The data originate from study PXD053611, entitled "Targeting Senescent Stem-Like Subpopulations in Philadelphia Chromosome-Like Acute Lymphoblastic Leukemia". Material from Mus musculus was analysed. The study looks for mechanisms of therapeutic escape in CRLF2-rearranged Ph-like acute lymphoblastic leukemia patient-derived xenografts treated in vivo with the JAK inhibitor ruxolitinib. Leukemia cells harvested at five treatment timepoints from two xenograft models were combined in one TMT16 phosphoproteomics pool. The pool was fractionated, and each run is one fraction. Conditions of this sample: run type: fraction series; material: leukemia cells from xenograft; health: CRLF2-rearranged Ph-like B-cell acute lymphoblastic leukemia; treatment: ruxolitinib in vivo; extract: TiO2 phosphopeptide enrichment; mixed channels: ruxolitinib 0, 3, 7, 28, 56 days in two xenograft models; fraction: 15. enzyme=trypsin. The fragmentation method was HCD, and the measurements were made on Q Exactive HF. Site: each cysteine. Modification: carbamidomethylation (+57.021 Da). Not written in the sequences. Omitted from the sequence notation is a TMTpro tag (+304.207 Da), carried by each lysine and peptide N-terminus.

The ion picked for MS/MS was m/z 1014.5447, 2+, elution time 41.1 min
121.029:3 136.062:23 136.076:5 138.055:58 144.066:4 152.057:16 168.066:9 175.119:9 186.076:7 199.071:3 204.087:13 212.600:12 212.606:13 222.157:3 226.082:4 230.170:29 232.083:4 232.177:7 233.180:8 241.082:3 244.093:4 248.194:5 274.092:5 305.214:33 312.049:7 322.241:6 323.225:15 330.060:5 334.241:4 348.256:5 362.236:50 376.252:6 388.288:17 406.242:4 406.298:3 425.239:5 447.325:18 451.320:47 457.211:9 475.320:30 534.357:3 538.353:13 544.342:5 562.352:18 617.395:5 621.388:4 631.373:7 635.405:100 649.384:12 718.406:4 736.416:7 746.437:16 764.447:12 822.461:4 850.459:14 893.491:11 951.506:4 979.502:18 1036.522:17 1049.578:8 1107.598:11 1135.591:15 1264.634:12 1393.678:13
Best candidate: GISSSNEGVEEPSK 99%
PTMs: only the fixed ones; Elemental formula: C73[13C]14H144N18[15N]4O32; Precursor mass error: +4.0 ppm; Explained intensity: 62%; Bonds covered: 13 of 13; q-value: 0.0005; From protein: CDKN2A-interacting protein (Cdkn2aip, Q8BI72); Precursor neutral mass: 2027.075 Da
Peak labels:
451.320 y1 +K
538.353 y2 +S
635.405 y3 +P
764.447 y4 +E
893.491 y5 +E
1049.578 y7 +GV
362.236 b1 +G
475.320 b2 +I
562.352 b3 +S
649.384 b4 +S
736.416 b5 +S
850.459 b6 +N
979.502 b7 +E
1036.522 b8 +G
1135.591 b9 +V
1264.634 b10 +E
1393.678 b11 +E
617.395 y3-H2O
746.437 y4-H2O
544.342 b3-H2O
631.373 b4-H2O
718.406 b5-H2O
334.241 a1
447.325 a2
534.357 a3
621.388 a4
822.461 a6
951.506 a7
1107.598 a9
226.082 int NE-H2O
244.093 int NE
305.214 intact tag